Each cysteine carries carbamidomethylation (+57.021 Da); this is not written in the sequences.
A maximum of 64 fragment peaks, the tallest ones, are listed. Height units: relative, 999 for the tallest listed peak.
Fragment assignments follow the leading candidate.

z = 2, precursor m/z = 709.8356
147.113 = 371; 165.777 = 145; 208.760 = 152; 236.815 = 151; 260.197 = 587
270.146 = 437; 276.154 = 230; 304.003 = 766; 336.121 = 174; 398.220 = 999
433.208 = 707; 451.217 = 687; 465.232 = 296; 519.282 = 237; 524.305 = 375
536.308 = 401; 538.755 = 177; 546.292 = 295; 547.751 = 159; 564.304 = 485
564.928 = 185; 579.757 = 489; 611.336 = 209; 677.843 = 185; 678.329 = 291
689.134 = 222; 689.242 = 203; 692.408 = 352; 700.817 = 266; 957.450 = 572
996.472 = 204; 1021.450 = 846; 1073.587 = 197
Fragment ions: y1+ 147.113; y2+ 276.154; b3+ 398.220; y10++ 579.757; y9-CH4SO+ 957.450; b9+ 996.472; y9+ 1021.450
Proposed sequence: FLHPEATEAM[Oxidation]EK
Match probability: 90%
Calculated mass: 1417.6548 Da
Intensity explained: 31%
Cleavages seen: 5 of 11
Protein: Ubiquitin-like protein 4A (UBL4A, Q3SZ34)
Residues: 144-155
Precursor neutral mass: 1417.657 Da
Order taken from the database: F1-L2, P4-A9

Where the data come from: Species sampled: Bos taurus. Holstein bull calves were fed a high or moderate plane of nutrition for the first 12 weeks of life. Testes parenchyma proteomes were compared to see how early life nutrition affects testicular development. Sample details: material: testes parenchyma. The digesting enzyme was trypsin. Tandem mass spectra were obtained on Q Exactive by means of HCD fragmentation.